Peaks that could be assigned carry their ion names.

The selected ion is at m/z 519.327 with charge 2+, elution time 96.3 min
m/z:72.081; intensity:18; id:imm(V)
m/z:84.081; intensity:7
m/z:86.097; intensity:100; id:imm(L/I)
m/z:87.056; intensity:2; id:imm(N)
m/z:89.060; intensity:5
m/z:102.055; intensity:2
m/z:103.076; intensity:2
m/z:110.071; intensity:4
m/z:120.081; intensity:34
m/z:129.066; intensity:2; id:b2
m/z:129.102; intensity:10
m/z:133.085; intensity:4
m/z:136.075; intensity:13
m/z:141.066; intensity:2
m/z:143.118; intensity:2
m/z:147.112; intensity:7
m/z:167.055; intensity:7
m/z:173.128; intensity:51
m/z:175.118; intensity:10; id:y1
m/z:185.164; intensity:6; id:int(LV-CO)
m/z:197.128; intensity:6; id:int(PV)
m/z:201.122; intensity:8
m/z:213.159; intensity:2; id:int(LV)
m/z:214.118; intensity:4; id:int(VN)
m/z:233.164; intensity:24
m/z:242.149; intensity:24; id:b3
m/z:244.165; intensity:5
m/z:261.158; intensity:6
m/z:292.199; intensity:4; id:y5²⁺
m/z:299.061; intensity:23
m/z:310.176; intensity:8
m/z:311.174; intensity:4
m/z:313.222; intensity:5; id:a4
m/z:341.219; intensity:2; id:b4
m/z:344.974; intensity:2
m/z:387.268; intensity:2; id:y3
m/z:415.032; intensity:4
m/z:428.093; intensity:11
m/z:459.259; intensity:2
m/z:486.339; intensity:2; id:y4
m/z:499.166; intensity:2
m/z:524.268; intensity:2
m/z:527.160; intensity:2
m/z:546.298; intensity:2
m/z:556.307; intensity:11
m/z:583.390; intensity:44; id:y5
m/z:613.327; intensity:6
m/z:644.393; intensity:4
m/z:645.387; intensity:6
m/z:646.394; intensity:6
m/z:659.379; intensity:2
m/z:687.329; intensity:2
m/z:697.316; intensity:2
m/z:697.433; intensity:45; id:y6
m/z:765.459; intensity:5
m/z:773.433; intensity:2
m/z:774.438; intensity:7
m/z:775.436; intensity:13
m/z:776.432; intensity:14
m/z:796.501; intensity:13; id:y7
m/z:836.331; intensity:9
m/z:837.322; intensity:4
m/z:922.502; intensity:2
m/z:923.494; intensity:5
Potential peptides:
1. AGLVNPVLVR (0.99)
PTMs: none; Formula: C47H84N14O12; Backbone bonds with an ion: 7 of 9; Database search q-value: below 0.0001; From protein: ATP-dependent RNA helicase DBP10 (DBP10, Q12389); Residues: 332-341; Protein's organism: Saccharomyces cerevisiae; Precursor neutral mass: 1036.639 Da; Residues the ladder does not order: A1-G2, L8-V9

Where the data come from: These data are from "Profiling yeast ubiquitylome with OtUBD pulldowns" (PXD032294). In terms of species, the sample is from Saccharomyces cerevisiae. Conditions of this sample: material: whole cell lysate, affinity pulldown eluate; medium: YPD; time: mid-exponential phase. Protease for the digest: trypsin. Run on Q Exactive.